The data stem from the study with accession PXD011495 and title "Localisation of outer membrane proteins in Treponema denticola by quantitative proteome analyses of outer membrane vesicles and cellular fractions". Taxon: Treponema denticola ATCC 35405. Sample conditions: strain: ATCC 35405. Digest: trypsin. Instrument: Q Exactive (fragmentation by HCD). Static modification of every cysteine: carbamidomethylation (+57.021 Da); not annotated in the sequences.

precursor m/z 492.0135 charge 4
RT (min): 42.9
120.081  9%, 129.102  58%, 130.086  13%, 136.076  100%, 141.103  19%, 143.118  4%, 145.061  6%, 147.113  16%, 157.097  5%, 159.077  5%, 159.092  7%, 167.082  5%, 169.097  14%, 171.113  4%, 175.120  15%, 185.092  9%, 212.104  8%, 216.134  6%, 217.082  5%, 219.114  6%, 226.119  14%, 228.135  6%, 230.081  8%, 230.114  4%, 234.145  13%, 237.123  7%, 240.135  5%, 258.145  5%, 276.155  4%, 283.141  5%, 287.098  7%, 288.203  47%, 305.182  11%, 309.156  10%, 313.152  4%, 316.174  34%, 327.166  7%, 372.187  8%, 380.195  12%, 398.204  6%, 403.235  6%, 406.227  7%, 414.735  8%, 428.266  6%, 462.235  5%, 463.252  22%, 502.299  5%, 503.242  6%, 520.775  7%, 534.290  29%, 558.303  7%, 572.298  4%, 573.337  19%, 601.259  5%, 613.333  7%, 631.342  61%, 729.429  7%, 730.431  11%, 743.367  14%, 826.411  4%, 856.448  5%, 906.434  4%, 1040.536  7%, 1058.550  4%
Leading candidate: KKEAN(+0.98)GNITTYIPAGTASK (80%); KKEANGN(+0.98)ITTYIPAGTASK (10%)
The doubt is over which residue is modified.
From protein: Outer membrane protein beta-barrel domain-containing protein (TDE_2508, Q73JV3)
Position in protein: 97-115
Taxon: Treponema denticola
Identified fragments (first sequence):
129.102,b2²⁺
130.086,y1-NH3
136.076,immonium Y
141.103,int. PA-CO
147.113,y1
159.077,int. GT
169.097,int. PA
212.104,int. AGT-H2O
216.134,y2-H2O
226.119,int. PAG
228.135,int. NI
230.114,int. AGT
234.145,y2
240.135,int. KE-H2O
258.145,int. KE
287.098,int. N(+0.98)GN
305.182,y3
316.174,y7²⁺
327.166,int. PAGT
372.187,b7²⁺
398.204,int. PAGTA
406.227,y4
463.252,y5
520.775,b10-H2O²⁺
534.290,y6
572.298,b5
613.333,y7-H2O
631.342,y7
743.367,b7
856.448,b8
1040.536,b10-H2O
1058.550,b10